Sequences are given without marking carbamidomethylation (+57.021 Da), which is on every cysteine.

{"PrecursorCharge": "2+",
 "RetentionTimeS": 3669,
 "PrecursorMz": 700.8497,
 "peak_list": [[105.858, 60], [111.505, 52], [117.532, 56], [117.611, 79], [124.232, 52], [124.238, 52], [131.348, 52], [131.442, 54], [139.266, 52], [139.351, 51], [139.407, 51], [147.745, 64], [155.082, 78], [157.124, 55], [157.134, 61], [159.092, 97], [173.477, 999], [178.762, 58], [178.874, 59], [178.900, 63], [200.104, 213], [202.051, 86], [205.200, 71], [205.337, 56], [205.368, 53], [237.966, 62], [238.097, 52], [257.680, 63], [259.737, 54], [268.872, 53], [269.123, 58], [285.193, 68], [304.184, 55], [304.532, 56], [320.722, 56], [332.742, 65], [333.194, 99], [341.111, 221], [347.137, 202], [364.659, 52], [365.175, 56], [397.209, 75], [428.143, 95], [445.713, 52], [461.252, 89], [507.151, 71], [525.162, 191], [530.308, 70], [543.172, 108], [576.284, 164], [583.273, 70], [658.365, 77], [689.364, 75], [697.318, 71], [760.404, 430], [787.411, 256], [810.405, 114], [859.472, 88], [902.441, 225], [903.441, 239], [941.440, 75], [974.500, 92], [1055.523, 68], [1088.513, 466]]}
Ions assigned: 530.308 y5; 658.365 y6; 787.411 y7; 902.441 y8; 1088.513 y9; 200.104 b3; 159.092 W immonium; 903.441 y8 iso1
Leading candidate: GAAIWDEQGNALR - 0.99
Modifications: none
Chemical formula: C60H93N19O20
Calculated mass: 1399.6844 Da
Mass error: +0.3 ppm
Intensity explained: 23%
Cleavages seen: 6 of 12
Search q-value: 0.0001
From protein: histidine kinase (DVU_3061, Q726P5)
Protein positions: 342-354

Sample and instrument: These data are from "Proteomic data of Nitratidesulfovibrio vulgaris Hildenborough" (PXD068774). The sample comes from Nitratidesulfovibrio vulgaris str. Hildenborough. Experimental condition: strain: Hildenborough DSM 644; material: whole cell pellet; treatment: no sulfamethoxazole; dose: 0 µM; medium: hydrogen, acetate, sulfate; time: day 31, late stationary phase; extract: tryptic digest of crude extract. Digestion of the proteins employed trypsin. The instrument was Orbitrap Fusion, and the fragmentation method was HCD.